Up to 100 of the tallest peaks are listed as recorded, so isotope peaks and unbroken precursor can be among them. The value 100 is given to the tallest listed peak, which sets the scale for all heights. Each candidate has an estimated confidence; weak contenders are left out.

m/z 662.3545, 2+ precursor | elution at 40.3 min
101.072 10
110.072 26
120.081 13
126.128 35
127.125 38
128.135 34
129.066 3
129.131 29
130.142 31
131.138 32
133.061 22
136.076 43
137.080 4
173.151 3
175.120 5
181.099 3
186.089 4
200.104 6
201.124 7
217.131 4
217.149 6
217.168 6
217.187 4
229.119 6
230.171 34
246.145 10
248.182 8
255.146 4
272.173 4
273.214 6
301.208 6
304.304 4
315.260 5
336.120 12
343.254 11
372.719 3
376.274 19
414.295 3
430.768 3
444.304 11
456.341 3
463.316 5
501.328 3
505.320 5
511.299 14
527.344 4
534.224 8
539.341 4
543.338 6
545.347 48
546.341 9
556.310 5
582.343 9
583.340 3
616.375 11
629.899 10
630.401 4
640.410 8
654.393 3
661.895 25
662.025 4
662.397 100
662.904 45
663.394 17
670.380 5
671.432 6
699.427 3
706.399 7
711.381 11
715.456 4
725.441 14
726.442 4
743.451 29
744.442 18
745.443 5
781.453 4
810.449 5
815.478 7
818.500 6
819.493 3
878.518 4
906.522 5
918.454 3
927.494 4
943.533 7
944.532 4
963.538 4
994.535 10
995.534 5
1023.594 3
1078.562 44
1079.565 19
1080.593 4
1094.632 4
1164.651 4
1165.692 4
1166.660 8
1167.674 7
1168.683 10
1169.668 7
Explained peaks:
mz,ion
126.128,reporter ion
127.125,reporter ion
128.135,reporter ion
129.131,reporter ion
130.142,reporter ion
131.138,reporter ion
133.061,y1+
136.076,immonium Y
137.080,immonium Y iso1
229.119,y2-NH3+
230.171,intact tag
246.145,y2+
315.260,a1+
336.120,internal-YGD
343.254,b1+
444.304,b2+
527.344,b3-H2O+
534.224,internal-PTYGD
545.347,b3+
715.456,a5+
725.441,b5-H2O+
726.442,b5-H2O+ iso1
743.451,b5+
878.518,a6+
906.522,b6+
963.538,b7+
1078.562,b8+
1079.565,b8+ iso1
Top candidate: [+229.1629]-LTTPTYGDLN (prob. 99%)
Molecular formula: C56[13C]4H95N12[15N]O20
Calculated mass: 1322.6921 Da
Error: +1.8 ppm
Intensity explained: 47%
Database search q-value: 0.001
Neutral mass: 1322.694 Da
Termini: one end was not made by the enzyme
Residues whose order the peaks leave open: P4-T5

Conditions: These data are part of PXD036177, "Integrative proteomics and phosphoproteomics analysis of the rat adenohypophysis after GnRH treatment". Sample from Rattus norvegicus. Recorded for this sample: material: adenohypophysis; multiplexed conditions: negative control and GnRH (gonadorelin) treated. The sample was digested using trypsin. The measurements used Q Exactive HF as the mass spectrometer and HCD for fragmentation.